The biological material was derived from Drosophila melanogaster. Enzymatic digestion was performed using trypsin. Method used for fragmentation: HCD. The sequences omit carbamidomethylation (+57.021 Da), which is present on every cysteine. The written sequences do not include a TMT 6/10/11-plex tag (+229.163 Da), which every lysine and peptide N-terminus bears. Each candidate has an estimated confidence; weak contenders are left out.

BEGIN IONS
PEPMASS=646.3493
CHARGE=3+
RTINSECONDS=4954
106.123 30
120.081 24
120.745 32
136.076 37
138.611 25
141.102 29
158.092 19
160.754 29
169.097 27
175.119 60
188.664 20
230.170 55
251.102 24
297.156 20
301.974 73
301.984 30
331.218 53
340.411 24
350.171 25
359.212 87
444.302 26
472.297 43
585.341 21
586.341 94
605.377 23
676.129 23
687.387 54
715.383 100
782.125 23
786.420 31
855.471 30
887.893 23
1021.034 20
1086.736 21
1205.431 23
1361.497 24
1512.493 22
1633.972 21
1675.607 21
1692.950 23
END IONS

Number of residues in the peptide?
Peptide length = 15 residues.

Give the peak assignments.
120.081	immonium F
136.076	immonium Y
141.102	int. AP-CO
158.092	y1-NH3
169.097	int. AP
175.119	y1
230.170	whole tag
251.102	int. SY
297.156	int. PAQ
331.218	a1
350.171	int. SYV
359.212	b1
444.302	a2
472.297	b2
586.341	b3
605.377	y5
687.387	a4
715.383	b4
786.420	b5
855.471	y7

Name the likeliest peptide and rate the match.
EINEAPAQSYVAFLR
Conf.: 99%

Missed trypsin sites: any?
Count: 0.

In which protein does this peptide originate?
GH14654p (GstE1, Q7KK90), residues 201 to 215.

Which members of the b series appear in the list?
b1, b2, b3, b4 and b5.

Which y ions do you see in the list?
y1, y5 and y7.